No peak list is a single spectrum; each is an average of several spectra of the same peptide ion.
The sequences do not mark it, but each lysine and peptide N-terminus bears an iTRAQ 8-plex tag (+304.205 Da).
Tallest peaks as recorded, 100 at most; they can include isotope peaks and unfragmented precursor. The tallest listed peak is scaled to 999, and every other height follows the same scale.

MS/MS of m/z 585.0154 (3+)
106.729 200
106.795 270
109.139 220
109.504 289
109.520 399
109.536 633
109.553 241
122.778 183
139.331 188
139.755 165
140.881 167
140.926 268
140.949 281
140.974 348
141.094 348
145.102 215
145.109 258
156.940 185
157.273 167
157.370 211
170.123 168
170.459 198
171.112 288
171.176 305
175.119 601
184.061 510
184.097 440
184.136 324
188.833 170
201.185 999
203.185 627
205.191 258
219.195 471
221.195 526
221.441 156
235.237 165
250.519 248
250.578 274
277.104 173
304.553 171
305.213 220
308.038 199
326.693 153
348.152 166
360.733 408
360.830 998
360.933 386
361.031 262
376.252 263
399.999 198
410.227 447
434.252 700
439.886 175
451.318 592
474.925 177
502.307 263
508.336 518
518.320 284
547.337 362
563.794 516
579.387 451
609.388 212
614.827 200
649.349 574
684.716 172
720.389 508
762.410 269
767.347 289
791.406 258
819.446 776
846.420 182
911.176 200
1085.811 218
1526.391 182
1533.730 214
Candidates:
#1 ELTNGILEAGK [0.99]
Modifications: only the fixed ones; Bonds covered: 5 of 10
Fragment annotation: 305.21 tag ion, 434.25 b1, 451.32 y1, 508.34 y2, 547.34 b2, 819.45 b5

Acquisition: The material is from Arabidopsis thaliana. Fragmentation | HCD.